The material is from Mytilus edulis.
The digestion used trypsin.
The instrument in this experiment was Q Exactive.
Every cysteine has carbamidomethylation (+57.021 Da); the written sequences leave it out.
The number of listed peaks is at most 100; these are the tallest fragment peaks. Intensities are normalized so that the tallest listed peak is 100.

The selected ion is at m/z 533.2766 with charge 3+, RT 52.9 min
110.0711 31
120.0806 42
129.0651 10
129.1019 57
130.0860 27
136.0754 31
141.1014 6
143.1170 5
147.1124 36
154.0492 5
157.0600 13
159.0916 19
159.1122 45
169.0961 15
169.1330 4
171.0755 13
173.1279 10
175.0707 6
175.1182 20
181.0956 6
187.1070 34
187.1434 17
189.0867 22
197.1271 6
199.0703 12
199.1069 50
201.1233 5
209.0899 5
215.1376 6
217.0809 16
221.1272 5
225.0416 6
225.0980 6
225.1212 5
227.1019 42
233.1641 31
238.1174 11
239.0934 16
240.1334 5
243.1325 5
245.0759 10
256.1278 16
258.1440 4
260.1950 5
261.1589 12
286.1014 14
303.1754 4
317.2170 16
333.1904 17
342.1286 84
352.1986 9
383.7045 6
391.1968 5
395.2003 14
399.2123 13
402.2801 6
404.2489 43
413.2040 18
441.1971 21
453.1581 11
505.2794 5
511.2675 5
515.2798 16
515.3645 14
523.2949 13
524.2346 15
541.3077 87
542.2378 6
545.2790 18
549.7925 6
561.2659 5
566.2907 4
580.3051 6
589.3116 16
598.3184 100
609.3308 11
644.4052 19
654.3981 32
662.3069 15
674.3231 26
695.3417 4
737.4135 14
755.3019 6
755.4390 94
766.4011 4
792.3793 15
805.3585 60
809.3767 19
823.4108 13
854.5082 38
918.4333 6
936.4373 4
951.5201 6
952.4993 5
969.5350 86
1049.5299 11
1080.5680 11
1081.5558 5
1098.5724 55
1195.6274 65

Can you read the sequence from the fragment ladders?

The neutral mass of the precursor (m/z 533.2766, 3+) is 1596.808 Da.

y series from the C-terminal end, starting value H2O + H+ (19.018):
y1 147.1124: +128.0946 = K
y2 260.1950: +113.0826 = L/I
y3 317.2170: +57.0220 = G
y4 404.2489: +87.0319 = S
y5 541.3077: +137.0588 = H
y6 654.3981: +113.0904 = L/I
y7 755.4390: +101.0409 = T
y8 854.5082: +99.0692 = V
y9 969.5350: +115.0268 = D
y10 1098.5724: +129.0374 = E
y11 1195.6274: +97.0550 = P
Between the last y ion and the whole peptide (MH+): 402.19 = a gap that this step does not resolve

Reading, N- to C-terminus: (402.19 Da)PEDVTLHSGLK (unresolved stretches are given as masses). Mass does not tell L from I, so L stands for either.

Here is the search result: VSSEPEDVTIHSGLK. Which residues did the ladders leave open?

VSSE accounts for the 402.19 gap (calc. 402.175).
Peptide mass: 1596.800 Da (calculated).

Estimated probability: 0.90
Peak annotations: 110.07 (immonium H), 129.10 (y1-H2O), 130.09 (y1-NH3), 147.11 (y1), 157.06 (internal SS-H2O), 159.11 (y3++), 169.10 (b2-H2O), 173.13 (internal VT-CO), 175.07 (internal SS), 187.11 (b2), 187.14 (internal TI-CO), 189.09 (internal SE-CO), 197.13 (internal TI-H2O), 199.07 (internal SE-H2O), 199.11 (internal EP-CO), 201.12 (internal VT), 209.09 (internal EP-H2O), 215.14 (internal TI), 217.08 (internal SE), 225.10 (internal HS), 227.10 (internal EP), 240.13 (internal SGL-H2O), 245.08 (internal ED), 256.13 (b3-H2O), 258.14 (internal SGL), 260.20 (y2), 317.22 (y3), 342.13 (internal PED), 352.20 (internal TIH), 395.20 (internal IHSG), 404.25 (y4), 441.20 (internal PEDV), 523.29 (y5-H2O), 541.31 (y5), 549.79 (y10++), 589.31 (y11-H2O++), 598.32 (y11++), 654.40 (y6), 755.44 (y7), 854.51 (y8), 951.52 (y9-H2O), 952.50 (y9-NH3), 969.54 (y9), 1080.57 (y10-H2O), 1081.56 (y10-NH3), 1098.57 (y10), 1195.63 (y11)